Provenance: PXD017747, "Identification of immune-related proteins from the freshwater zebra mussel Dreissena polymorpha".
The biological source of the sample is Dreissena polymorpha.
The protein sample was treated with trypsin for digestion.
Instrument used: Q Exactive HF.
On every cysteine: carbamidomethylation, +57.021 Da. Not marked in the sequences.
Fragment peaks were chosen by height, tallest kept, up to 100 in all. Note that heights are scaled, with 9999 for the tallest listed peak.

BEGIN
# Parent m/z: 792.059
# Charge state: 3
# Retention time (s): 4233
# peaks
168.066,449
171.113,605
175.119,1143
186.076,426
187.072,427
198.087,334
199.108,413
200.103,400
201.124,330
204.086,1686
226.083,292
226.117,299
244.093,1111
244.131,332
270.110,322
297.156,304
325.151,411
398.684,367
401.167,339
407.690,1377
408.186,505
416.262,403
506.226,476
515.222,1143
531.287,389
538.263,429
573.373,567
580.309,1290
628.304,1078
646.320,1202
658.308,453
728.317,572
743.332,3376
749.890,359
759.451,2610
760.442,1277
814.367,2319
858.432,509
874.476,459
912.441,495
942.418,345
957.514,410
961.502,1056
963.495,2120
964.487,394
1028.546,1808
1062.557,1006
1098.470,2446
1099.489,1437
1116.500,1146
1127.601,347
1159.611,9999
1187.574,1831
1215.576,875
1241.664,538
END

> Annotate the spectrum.
175.119 -> y1; 573.373 -> y5; 759.451 -> y6; 874.476 -> y7; 961.502 -> y8; 1062.557 -> y9; 1159.611 -> y10; 580.309 -> y10^2+; 515.222 -> b4; 628.304 -> b5; 743.332 -> b6; 814.367 -> b7; 407.690 -> b7^2+; 942.418 -> b8; 1116.500 -> b10; 1241.664 -> y11-NH3; 398.684 -> b7-H2O^2+; 506.226 -> b9-H2O^2+; 1098.470 -> b10-H2O; 171.113 -> int(PT-CO); 187.072 -> int(DA); 199.108 -> int(PT); 200.103 -> int(AQ); 401.167 -> int(PTSD)

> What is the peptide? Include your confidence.
NRDELDAQSSVPTSDWALTIR - secure, 99%

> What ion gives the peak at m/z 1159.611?
m/z 1159.611: y10, the last 10 residues (PTSDWALTIR), charge 1+.

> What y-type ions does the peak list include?
y1, y5, y6, y7, y8, y9 and y10.

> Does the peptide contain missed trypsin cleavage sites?
1 skipped, after R2.

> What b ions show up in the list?
b4, b5, b6, b7, b8 and b10.